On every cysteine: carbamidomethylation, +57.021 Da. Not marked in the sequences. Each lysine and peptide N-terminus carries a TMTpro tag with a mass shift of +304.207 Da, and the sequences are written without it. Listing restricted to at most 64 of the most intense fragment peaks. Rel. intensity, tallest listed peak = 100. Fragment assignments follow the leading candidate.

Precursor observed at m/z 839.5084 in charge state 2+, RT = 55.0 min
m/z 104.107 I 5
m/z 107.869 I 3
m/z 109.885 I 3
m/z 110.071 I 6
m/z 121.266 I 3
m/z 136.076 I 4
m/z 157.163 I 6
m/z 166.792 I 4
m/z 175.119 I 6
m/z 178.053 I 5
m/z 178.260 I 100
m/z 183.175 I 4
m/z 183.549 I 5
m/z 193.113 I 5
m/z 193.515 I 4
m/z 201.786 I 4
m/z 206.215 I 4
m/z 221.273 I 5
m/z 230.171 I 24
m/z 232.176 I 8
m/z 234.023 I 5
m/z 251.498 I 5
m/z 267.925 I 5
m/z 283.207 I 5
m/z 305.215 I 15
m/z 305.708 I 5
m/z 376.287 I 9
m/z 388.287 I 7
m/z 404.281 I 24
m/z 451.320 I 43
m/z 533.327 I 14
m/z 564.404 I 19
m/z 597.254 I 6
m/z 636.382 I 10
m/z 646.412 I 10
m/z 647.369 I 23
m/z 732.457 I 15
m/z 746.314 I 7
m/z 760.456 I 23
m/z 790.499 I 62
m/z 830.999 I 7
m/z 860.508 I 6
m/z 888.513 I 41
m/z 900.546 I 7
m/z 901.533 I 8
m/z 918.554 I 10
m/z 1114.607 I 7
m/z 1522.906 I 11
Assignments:
whole tag	305.215
a1	376.287
b1	404.281
y1	451.320
b2	533.327
y2	564.404
b3	647.369
a4	732.457
b4	760.456
y4	790.499
prec-NH3^2	830.999
b5	888.513
y5-H2O	900.546
y5-NH3	901.533
y5	918.554
b7	1114.607
Match: VENLQPEIK
Chance of being right: 0.99
Next best: none close
Modified residues: only the fixed ones
Formula: C63[13C]14H130N14[15N]4O22
Precursor mass error: +3.8 ppm
Explained intensity: 53%
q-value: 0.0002
Source protein: Cytochrome c oxidase assembly protein COX18, mitochondrial (Cox18, Q8VC74)
Position in protein: 109-117
Protein's organism: Mus musculus

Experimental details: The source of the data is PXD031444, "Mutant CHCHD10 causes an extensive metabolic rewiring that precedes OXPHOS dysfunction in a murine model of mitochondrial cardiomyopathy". Taxon: Mus musculus. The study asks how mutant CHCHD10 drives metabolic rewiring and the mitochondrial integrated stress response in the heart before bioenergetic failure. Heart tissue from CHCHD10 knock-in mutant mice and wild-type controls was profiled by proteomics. Recorded for this sample: material: heart. Protease: trypsin. These are HCD spectra acquired on Orbitrap Fusion Lumos.